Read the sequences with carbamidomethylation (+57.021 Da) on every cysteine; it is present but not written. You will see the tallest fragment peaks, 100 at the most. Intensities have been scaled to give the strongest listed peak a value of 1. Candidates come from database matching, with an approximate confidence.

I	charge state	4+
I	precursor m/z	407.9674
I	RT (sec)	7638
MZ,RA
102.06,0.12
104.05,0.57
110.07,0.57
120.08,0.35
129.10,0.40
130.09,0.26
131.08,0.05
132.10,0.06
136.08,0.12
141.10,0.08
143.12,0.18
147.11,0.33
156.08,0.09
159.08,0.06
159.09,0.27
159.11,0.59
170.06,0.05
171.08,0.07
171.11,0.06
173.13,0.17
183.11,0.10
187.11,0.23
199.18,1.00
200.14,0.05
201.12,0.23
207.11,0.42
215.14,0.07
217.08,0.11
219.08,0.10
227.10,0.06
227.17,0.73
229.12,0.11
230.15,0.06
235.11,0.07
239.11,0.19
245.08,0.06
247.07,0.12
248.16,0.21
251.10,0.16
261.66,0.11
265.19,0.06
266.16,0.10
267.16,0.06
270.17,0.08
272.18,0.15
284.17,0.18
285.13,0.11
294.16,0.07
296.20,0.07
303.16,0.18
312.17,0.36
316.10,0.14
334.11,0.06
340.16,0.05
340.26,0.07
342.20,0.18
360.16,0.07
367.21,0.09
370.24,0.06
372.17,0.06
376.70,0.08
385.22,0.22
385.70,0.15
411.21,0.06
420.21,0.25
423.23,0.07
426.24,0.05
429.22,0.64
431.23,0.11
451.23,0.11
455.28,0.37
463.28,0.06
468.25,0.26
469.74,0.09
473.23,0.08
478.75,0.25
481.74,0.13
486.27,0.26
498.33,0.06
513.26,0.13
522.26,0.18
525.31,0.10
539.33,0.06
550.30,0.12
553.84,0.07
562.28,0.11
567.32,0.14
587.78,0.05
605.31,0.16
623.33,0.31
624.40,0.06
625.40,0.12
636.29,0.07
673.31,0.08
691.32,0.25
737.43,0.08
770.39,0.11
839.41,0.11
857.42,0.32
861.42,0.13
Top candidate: LLLDMSVSFHTHTK (high)
Modifications: none
Formula: C73H117N19O21S
Calculated monoisotopic mass: 1627.8392 Da
Precursor error: +0.8 ppm
Share of listed intensity explained: 70%
Bonds covered: 12 of 13
Protein: Kalirin (KALRN, O60229)
Residues: 638-651
Protein's organism: Homo sapiens
Measured neutral mass: 1627.840 Da
Stretches of unproven order: none
Annotated peaks:
199.18,a2
227.17,b2
429.22,y7(2+)
159.11,SV-CO internal
110.07,imm H
104.05,imm M
207.11,SF-CO internal
129.10,y1-H2O
455.28,b4
312.17,y5(2+)
120.08,imm F
147.11,y1
857.42,y7
623.33,y5
468.25,y4-H2O
486.27,y4
130.09,y1-NH3
478.75,y8(2+)
420.21,y7-H2O(2+)
201.12,LD-CO internal
187.11,SV internal
385.22,y3
248.16,y2
239.11,HT internal
522.26,y9(2+)
303.16,y5-H2O(2+)
342.20,LLD internal
605.31,y5-H2O
385.70,y6(2+)
316.10,DMS-H2O internal
513.26,y9-H2O(2+)
247.07,DM internal
229.12,LD internal
839.41,y7-H2O
285.13,FH internal
770.39,y6
219.08,MS internal
469.74,y8-H2O(2+)
367.21,y3-H2O
376.70,y6-H2O(2+)
235.11,SF internal
360.16,LDM internal
340.26,b3
636.29,y11-H2O(2+)
372.17,SFH internal
230.15,y2-H2O
334.11,DMS internal
340.16,THT internal
587.78,y10(2+)

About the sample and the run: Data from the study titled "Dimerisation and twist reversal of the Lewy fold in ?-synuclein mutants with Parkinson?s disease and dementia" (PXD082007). The sample under study is from Homo sapiens. The proteins underwent trypsin digestion. Fragmentation was done with HCD.